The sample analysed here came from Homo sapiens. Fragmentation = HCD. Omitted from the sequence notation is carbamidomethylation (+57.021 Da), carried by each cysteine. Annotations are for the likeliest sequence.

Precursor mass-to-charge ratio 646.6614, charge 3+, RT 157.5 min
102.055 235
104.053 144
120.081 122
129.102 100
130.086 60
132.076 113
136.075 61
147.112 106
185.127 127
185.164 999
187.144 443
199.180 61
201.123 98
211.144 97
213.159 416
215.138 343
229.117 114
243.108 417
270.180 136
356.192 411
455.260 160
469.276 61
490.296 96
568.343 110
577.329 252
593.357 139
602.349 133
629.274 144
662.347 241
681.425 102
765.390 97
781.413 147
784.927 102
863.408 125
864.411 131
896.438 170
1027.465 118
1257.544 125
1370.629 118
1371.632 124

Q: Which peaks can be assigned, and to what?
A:
102.055 imm. E
104.053 imm. M
185.164 a2
187.144 int. LT-CO
213.159 b2
215.138 int. LT
243.108 int. NQ
356.192 int. INQ
455.260 b4
469.276 int. INQI
490.296 y4
568.343 b5
577.329 y5
629.274 y11 2+
681.425 b6
765.390 y7
863.408 y15 2+
1257.544 y11
1370.629 y12
1371.632 y12 M+1

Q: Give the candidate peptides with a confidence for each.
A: VINQILTEM[Oxidation]DGMSTKKN - highly likely, 95%

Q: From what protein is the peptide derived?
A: Transitional endoplasmic reticulum ATPase (VCP, P55072), residues 600 to 616.

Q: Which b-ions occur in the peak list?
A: b2, b4, b5 and b6.